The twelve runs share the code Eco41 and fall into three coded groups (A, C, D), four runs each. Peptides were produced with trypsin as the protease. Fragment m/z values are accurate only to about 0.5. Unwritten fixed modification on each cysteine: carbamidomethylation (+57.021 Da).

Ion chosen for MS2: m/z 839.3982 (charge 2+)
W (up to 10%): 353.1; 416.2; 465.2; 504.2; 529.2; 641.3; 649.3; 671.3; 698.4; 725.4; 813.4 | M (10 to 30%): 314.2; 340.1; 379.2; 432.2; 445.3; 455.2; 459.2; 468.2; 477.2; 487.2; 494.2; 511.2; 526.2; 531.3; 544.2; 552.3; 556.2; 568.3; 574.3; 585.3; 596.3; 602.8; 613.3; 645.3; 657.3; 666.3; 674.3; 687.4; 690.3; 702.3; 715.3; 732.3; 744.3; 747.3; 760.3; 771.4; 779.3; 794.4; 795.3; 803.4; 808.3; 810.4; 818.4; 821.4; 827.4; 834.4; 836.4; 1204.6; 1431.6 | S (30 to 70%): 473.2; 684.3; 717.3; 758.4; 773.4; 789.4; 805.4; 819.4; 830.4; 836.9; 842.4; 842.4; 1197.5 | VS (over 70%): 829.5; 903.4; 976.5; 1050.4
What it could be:
  GTADEK(+100.02)FAALEAAGVK: probable, 90%
Modifications: succinylation on K6 | Formula: C73H116N18O27 | Calculated mass: 1676.8257 Da | Precursor mass error: -26.1 ppm | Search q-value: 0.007 | Neutral mass: 1676.782 Da | Stretches of unproven order: G1-T2, A3-E5, A12-K16
Identified fragments: {"y5": 445.3, "y6": 574.3, "y11^2": 602.8, "a6": 674.3, "b6-H2O": 684.3, "y7": 687.4, "b6": 702.3, "y8": 758.4, "y14^2": 760.3, "a7": 821.4, "y9": 829.5, "b8-NH3": 903.4, "y10": 976.5, "y11": 1204.6}